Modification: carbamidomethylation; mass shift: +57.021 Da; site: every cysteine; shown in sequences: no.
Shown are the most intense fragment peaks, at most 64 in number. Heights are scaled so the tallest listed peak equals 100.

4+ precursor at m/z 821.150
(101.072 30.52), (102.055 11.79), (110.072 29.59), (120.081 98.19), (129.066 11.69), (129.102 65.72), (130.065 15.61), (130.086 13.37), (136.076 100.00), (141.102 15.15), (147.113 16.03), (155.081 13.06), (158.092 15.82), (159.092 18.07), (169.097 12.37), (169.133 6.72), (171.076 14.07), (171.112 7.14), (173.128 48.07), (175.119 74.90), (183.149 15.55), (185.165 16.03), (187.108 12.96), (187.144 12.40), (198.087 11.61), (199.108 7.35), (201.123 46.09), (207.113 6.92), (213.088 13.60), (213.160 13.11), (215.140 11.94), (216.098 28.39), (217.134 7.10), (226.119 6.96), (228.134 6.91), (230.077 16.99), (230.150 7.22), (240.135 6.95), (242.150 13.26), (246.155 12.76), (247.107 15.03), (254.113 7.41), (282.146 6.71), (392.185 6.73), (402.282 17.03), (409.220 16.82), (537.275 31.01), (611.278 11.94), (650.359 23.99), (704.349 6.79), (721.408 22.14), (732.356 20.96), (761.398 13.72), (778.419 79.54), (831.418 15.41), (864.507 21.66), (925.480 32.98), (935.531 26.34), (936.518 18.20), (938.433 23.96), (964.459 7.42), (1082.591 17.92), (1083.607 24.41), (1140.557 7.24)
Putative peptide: TKEEMIVATSQTSQYGGDLTNTFGAIQYAR as its M+1 isotope
Confidence: 75%
Other candidates: TKEEMIVATSQTSQ(deam)YGGDLTNTFGAIQYAR - 5%; TKEEMIVATSQ(deam)TSQYGGDLTNTFGAIQYAR - 5%
Interpreted peaks under the best match: 101.072 (imm. Q) | 102.055 (imm. E) | 120.081 (imm. F) | 129.066 (internal-GA) | 136.076 (imm. Y) | 158.092 (y1-NH3) | 171.112 (internal-VA) | 175.119 (y1) | 185.165 (internal-IV-CO) | 187.144 (internal-LT-CO) | 198.087 (internal-SQ-H2O) | 213.160 (internal-IV) | 215.140 (internal-LT) | 216.098 (internal-SQ) | 230.077 (internal-GGD) | 230.150 (b2) | 242.150 (internal-IQ) | 246.155 (y2) | 409.220 (y3) | 537.275 (y4) | 650.359 (y5) | 721.408 (y6) | 732.356 (b6) | 761.398 (y7-NH3) | 778.419 (y7) | 831.418 (b7) | 925.480 (y8)

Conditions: The biological source of the sample is Homo sapiens. Conditions of this sample: strain: HUVEC (primary human umbilical vein endothelial cells); material: endothelial cells; treatment: interleukin 1-beta; extract: cytoplasmic fraction; method: Q Exactive, data-dependent acquisition, label-free. The proteins were cleaved with trypsin. Precursors were fragmented using HCD.